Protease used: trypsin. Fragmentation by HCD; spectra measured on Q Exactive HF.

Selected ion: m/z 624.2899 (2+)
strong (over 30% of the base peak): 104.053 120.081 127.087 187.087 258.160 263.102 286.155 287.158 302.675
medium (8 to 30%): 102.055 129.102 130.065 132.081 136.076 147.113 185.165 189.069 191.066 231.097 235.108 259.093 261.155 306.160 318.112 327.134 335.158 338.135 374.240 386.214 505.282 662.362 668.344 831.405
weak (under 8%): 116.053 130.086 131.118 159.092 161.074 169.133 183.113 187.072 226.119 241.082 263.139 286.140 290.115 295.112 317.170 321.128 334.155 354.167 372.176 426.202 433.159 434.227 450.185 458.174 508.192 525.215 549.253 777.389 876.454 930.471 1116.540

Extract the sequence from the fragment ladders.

In neutral form, the 2+ precursor at m/z 624.2899 has a mass of 1246.565 Da.

Starting from water plus a proton (19.018), the y series reads from the C-terminus:
y1 147.113: +128.095 = K
y2 261.155: +114.042 = N
y3 374.240: +113.085 = L/I
y4 505.282: +131.042 = M
y5 668.344: +163.062 = Y
y6 831.405: +163.061 = Y
y7 930.471: +99.066 = V
y(n) 1116.540: +186.069 = perhaps W, or A + D, or E + G (order unknown)
MH+ exceeds the last y ion by 131.03, corresponding to M

The b ions, taken from the N-terminus, build up from a proton (1.007):
b2 189.069: +188.062 = perhaps G + M, or S + T (order unknown)
b3 318.112: +129.043 = E

From b 189.069, y 1116.540 and the neutral mass: 57.03 = G

Spectrum assigned to MGEVYYMLNK (calc. 1246.573 Da). The mass differences alone cannot distinguish L from I.

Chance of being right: 90%
Assignments: 102.055 is imm(E), 104.053 is imm(M), 129.102 is y1-H2O, 130.086 is y1-NH3, 136.076 is imm(Y), 147.113 is y1, 161.074 is a2, 189.069 is b2, 261.155 is y2, 286.140 is GEV internal, 290.115 is a3, 318.112 is b3, 374.240 is y3, 426.202 is VYY internal, 458.174 is YYM internal, 505.282 is y4, 668.344 is y5, 831.405 is y6, 930.471 is y7, 1116.540 is y9